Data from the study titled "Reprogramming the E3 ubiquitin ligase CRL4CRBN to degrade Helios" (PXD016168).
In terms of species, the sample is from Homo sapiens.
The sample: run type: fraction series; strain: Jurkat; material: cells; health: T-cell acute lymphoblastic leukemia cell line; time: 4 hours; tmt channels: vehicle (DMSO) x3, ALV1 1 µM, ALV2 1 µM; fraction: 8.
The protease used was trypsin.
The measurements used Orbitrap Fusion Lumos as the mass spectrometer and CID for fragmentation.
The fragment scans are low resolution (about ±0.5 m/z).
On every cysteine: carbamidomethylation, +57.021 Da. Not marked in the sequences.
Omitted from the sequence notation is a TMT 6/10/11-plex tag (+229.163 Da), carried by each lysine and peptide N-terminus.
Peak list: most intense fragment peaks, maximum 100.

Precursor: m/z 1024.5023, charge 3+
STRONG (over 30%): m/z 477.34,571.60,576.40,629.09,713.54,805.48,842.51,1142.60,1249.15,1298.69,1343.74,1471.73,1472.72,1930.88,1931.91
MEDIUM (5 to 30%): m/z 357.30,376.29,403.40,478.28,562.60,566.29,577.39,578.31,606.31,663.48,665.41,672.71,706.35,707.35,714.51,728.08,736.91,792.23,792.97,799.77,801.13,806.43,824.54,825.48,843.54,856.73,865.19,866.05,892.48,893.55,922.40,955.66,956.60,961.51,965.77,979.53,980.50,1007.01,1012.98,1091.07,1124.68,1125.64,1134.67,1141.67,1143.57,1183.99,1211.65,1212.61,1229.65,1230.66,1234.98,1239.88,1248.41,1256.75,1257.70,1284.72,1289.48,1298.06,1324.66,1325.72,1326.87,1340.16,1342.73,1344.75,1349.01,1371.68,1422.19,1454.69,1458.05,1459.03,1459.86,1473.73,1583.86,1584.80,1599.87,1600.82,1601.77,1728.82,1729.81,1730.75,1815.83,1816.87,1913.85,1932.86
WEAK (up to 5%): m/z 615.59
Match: TCSQVSSYSLEQESN(deam)GEIEHVTK
Assignment confidence: 0.99
Competing matches: nothing close
PTMs: deamidation on N15 | Calculated monoisotopic mass: 3070.4807 Da | Intensity explained: 65% | Backbone bonds with an ion: 18 of 22 | Source protein: Condensin-2 complex subunit D3 (NCAPD3, P42695) | Position in protein: 1388-1410 | Observed mass: 3070.485 Da
Annotation: y1 376.29, y2 477.34, y3 576.40, y4 713.54, y4++ 357.30, y5 842.51, y6 955.66, y8 1141.67, y9 1256.75, y9++ 629.09, y10 1343.74, y11 1472.72, y12 1600.82, y12++ 801.13, y13 1729.81, y14++ 922.40, b4 706.35, b5 805.48, b5++ 403.40, b6 892.48, b7 979.53, b8 1142.60, b9 1229.65, b10 1342.73, b11 1471.73, b12 1599.87, b13 1728.82, b14 1815.83, b15 1930.88, b21++ 1298.06, b22++ 1349.01, y5-H2O 824.54, y8-NH3 1124.68, y12-NH3 1583.86, b7-H2O 961.51, b9-H2O 1211.65, b10-H2O 1324.66, b15-NH3 1913.85, y15++ or b15++ 965.77, y10-H2O or b10-NH3 1325.72, y2 M+1 478.28, y3 M+1 577.39, b4 M+1 707.35, y4 M+1 714.51, b5 M+1 806.43, y5 M+1 843.54, b6 M+1 893.55, y6 M+1 956.60, b7 M+1 980.50, y8-NH3 M+1 1125.64, b8 M+1 1143.57, b9 M+1 1230.66, y9 M+1 1257.70, y10 M+1 1344.75, y11 M+1 1473.73, y12-NH3 M+1 1584.80, y12 M+1 1601.77, y13 M+1 1730.75